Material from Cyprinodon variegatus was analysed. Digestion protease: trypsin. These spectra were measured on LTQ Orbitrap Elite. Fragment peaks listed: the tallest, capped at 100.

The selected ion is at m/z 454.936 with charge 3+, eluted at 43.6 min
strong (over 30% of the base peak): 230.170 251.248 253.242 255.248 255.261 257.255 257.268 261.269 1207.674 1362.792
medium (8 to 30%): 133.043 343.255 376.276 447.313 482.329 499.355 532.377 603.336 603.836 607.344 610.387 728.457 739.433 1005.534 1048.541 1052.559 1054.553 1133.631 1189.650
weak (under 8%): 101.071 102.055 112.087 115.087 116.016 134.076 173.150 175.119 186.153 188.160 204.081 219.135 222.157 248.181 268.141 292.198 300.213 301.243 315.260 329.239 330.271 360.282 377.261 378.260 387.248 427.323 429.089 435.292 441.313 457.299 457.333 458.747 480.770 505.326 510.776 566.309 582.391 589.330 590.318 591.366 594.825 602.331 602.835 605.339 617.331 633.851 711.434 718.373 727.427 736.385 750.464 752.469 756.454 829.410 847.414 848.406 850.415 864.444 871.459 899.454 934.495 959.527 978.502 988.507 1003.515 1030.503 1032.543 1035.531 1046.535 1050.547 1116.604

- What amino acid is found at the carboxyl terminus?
  K, lysine.

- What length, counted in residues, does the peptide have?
  Number of residues: 7.

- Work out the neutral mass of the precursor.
  That works out to 1361.786 Da: (m/z − 1.00728) × 3.

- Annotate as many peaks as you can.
  376.276 y(1) +K[+229.1629], 447.313 y(2) +A, 607.344 y(3) +C[+57.0215], 736.385 y(4) +E, 864.444 y(5) +Q, 510.776 y(6)^2 +R, 343.255 b(1) +[+229.1629]-L, 499.355 b(2) +R, 756.454 b(4) +QE, 458.747 b(5)^2 +C[+57.0215], 589.330 y(3)-18, 590.318 y(3)-17, 718.373 y(4)-18, 847.414 y(5)-17, 1003.515 y(6)-17, 482.329 b(2)-17, 610.387 b(3)-17, 739.433 b(4)-17, 899.454 b(5)-17, 315.260 a(1), 728.457 a(4), 1362.792 parent, 101.071 Imm-Q, 102.055 Imm-E, 112.087 Imm-R-17, 133.043 Imm-C(cam), 230.170 whole tag

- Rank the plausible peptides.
  [+229.1629]-LRQEC[+57.0215]AK[+229.1629] (very strong)

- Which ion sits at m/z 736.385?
  For m/z 736.385, the assignment is y(4): the last 4 residues (ECAK), charge 1+.

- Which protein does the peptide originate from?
  Ribosome binding protein 1a (A0A3Q2ECP7), residues 523 to 529 (other genes whose proteins hold it: 1).

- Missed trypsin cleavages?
  The chain stayed uncut after R2, which makes 1.